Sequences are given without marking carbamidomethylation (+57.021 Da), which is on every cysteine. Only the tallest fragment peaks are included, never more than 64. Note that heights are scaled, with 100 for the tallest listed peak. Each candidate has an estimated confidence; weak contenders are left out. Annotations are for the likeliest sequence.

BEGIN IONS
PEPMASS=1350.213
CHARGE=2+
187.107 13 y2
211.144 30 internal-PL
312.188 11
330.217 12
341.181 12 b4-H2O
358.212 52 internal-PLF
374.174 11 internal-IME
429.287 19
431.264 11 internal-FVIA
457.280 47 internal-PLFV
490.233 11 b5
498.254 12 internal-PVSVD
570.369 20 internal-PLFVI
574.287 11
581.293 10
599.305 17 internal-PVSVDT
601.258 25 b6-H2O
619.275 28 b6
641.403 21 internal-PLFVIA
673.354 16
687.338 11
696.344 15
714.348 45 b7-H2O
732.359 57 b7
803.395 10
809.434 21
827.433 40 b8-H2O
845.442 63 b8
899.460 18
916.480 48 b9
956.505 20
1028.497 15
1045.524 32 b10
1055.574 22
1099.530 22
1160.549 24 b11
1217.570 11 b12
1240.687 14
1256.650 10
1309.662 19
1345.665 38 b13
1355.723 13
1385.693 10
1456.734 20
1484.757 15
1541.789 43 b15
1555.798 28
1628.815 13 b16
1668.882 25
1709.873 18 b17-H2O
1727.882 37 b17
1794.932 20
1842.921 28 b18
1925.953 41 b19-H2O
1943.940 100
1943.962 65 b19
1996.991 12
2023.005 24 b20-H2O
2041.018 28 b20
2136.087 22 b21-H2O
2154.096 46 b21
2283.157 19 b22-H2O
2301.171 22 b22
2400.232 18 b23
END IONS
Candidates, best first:
1) SGTIMELLAEDGKPVSVDTPLFVIAP (99%)
PTMs: none; Calculated monoisotopic mass: 2698.4139 Da; Bonds covered: 19 of 25; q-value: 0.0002; Precursor neutral mass: 2698.411 Da; Order taken from the database: S1-M5, P14-V15, A25-P26

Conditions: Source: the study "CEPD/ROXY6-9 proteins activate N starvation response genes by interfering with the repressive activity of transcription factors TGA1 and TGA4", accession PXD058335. The sample originates from Arabidopsis thaliana. Experimental condition: strain: Col-0; material: root; treatment: biotin 150 µM, 1 h; extract: streptavidin pull-down of biotinylated proteins. The sample was digested using trypsin. Which instrument? Q Exactive HF. The peak lists were processed by MaxQuant, which moves fragments of known charge to their 1+ m/z.